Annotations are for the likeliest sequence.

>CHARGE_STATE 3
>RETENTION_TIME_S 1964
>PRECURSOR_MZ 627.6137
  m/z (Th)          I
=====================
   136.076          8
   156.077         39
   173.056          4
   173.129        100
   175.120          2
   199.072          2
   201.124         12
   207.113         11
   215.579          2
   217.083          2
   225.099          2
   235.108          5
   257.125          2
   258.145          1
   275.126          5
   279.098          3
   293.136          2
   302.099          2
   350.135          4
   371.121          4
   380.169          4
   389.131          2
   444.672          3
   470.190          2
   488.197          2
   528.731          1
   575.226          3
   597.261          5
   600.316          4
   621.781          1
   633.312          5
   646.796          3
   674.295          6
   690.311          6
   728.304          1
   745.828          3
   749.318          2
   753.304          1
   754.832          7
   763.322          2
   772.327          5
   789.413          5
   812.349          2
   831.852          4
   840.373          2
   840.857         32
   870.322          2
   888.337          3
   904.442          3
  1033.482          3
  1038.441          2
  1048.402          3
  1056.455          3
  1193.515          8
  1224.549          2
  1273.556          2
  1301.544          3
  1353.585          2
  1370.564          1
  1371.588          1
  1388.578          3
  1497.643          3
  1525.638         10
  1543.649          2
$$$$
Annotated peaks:
y1 +H 156.077
y2 +H 293.136
y3 +S 380.169
y6 +PGV 633.312
y7 +R 789.413
y8 +D 904.442
y9 +E 1033.482
y10 +C(cam) 1193.515
y10++ 597.261
y11++ +V 646.796
y12++ +S 690.311
y13++ +E 754.832
y14++ +D 812.349
y15++ +G 840.857
b2 +SI 201.124
b3 +G 258.145
y2-H2O 275.126
y13-H2O++ 745.828
y15-H2O++ 831.852
a2 173.129
internal GD 173.056
internal ES-H2O 199.072
internal ES 217.083
internal SH 225.099
internal GDE 302.099
internal GDES 389.131
Call: SIGDESVC(cam)EDRPGVSHH
Estimated confidence: very high
Chemical formula: C75H117N25O30S | Intensity explained: 69% | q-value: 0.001

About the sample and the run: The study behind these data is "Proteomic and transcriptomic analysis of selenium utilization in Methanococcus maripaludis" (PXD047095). Source species: Methanococcus maripaludis. Conditions of this sample: strain: JJ (DSM 2067); genome: CP026606; material: cells; medium: McSe medium. The protease here was trypsin. The measurements used Q Exactive as the mass spectrometer and HCD for fragmentation.